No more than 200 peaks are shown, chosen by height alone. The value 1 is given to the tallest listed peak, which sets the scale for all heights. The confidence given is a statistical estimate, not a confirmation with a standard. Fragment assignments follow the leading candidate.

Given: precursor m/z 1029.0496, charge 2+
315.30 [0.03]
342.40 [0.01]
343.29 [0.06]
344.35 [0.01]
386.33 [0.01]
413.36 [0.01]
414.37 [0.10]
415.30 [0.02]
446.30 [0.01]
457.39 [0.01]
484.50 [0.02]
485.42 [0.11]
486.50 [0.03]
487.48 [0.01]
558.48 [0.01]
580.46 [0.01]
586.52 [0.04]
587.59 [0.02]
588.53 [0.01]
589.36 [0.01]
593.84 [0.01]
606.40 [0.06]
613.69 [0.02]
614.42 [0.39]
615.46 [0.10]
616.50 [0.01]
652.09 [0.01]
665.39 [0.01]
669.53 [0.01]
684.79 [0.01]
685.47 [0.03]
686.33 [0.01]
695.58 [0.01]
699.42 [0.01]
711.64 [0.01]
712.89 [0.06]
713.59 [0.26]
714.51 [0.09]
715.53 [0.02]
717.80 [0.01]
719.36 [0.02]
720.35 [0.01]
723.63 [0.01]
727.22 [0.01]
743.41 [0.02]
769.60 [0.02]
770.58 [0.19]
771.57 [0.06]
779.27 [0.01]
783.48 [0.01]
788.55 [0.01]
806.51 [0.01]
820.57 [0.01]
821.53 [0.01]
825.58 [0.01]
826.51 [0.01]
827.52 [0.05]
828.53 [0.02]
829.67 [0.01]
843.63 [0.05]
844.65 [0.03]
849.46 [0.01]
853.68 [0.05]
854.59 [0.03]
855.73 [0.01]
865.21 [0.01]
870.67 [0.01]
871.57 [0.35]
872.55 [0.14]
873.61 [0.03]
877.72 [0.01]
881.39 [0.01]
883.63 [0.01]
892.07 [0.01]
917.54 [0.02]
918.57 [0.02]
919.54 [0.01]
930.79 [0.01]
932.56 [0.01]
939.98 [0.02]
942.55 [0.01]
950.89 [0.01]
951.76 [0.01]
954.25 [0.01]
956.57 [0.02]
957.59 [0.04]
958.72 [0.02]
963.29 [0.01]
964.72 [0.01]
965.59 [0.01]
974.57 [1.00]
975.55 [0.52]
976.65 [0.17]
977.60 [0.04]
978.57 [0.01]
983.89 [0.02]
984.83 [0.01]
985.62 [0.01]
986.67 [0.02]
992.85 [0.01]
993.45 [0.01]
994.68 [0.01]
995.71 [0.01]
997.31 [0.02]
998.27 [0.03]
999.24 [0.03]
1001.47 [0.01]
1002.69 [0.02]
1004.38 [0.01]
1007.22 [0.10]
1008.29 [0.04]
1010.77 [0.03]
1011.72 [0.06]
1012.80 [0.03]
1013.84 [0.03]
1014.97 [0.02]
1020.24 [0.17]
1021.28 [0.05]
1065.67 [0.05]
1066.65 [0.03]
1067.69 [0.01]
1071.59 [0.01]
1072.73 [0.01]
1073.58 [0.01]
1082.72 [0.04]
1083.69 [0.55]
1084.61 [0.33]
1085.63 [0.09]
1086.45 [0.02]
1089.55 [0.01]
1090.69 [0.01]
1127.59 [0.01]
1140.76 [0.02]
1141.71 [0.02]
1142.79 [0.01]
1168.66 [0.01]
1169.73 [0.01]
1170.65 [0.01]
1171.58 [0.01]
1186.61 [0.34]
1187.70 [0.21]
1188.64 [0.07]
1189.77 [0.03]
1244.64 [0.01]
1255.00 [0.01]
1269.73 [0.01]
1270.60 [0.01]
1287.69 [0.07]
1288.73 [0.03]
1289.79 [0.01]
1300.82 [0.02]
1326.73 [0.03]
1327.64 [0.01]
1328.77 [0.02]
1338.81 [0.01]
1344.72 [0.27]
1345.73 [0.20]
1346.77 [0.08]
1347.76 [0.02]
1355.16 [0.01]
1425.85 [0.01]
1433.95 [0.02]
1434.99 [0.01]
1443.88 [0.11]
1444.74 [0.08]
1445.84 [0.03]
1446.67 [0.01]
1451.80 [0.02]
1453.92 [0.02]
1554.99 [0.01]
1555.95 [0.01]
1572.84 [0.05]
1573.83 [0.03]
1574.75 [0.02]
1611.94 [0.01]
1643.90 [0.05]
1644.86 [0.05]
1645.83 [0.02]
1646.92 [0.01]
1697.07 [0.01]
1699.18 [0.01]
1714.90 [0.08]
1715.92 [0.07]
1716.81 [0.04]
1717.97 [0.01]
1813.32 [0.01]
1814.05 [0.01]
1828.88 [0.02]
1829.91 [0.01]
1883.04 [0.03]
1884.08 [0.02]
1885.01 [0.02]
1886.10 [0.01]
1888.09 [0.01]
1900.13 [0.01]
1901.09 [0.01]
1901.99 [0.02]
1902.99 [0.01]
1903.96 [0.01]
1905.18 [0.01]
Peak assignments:
315.30 a1
343.29 b1
414.37 b2
415.30 b2 isotope
485.42 b3
486.50 b3 isotope
586.52 a4
606.40 y5
614.42 b4
615.46 b4 isotope
685.47 a5
713.59 b5
714.51 b5 isotope
770.58 b6
771.57 b6 isotope
843.63 a7
853.68 b7-H2O
871.57 b7
872.55 b7 isotope
917.54 y8
956.57 y9-H2O
957.59 y9-NH3
958.72 y9-NH3 isotope
974.57 y9
975.55 y9 isotope
1020.24 p-H2O^2+
1065.67 b9-H2O
1083.69 b9
1084.61 b9 isotope
1186.61 y11
1187.70 y11 isotope
1287.69 y12
1288.73 y12 isotope
1326.73 y13-H2O
1327.64 y13-H2O isotope
1344.72 y13
1345.73 y13 isotope
1443.88 y14
1444.74 y14 isotope
1572.84 y15
1573.83 y15 isotope
1643.90 y16
1644.86 y16 isotope
1714.90 y17
1715.92 y17 isotope
1883.04 b17
1884.08 b17 isotope
Best candidate: [+229.1629]-IAAEVGTPDGPTIC[+57.0215]SLAR
How sure: 0.99
PTMs: a TMT 6/10/11-plex tag on the N-terminus and carbamidomethylation on C14 | Elemental formula: C85[13C]4H150N23[15N]O29S | Calculated monoisotopic mass: 2056.0826 Da

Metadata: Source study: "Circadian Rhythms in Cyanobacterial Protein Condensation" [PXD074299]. organism=Synechococcus elongatus PCC 7942 = FACHB-805. Proteins were subjected to digestion with trypsin. The instrument was Orbitrap Fusion Lumos, and the fragmentation method was CID. The fragment scans are low resolution (about ±0.5 m/z).